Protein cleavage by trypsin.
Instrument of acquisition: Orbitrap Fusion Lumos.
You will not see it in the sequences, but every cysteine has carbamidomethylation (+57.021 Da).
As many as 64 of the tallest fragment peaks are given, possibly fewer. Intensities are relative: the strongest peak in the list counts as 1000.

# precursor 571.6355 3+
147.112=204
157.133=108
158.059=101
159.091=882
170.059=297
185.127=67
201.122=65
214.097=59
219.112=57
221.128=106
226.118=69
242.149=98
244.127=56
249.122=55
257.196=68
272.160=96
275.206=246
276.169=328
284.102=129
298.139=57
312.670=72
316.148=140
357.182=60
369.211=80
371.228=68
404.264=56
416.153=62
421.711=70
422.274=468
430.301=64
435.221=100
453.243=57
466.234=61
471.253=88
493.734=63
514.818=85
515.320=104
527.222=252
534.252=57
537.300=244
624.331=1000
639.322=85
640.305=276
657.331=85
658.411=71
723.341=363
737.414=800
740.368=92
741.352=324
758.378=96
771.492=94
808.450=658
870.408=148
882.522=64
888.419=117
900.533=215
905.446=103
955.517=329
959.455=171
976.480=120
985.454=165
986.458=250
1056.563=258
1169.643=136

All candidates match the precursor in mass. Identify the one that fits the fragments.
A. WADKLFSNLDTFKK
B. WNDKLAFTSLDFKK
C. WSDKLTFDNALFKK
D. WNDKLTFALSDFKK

The answer is D.

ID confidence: very high
Peak assignments:
147.112: y1
157.133: int(AL-CO)
159.091: W immonium
185.127: int(AL)
201.122: int(LS)
219.112: int(FA)
221.128: int(TF-CO)
244.127: int(DK)
249.122: int(TF)
257.196: y2-H2O
272.160: int(ALS)
275.206: y2
276.169: int(FK)
284.102: b2-NH3
298.139: int(LSD-H2O)
312.670: y5^2+
316.148: int(LSD)
369.211: y6^2+
404.264: y3-H2O
416.153: b3
422.274: y3
471.253: int(NDKL)
527.222: b4-NH3
537.300: y4
624.331: y5
639.322: b5-H2O
640.305: b5-NH3
657.331: b5
737.414: y6
740.368: b6-H2O
741.352: b6-NH3
758.378: b6
808.450: y7
888.419: b7-NH3
905.446: b7
955.517: y8
959.455: b8-NH3
976.480: b8
1056.563: y9
1169.643: y10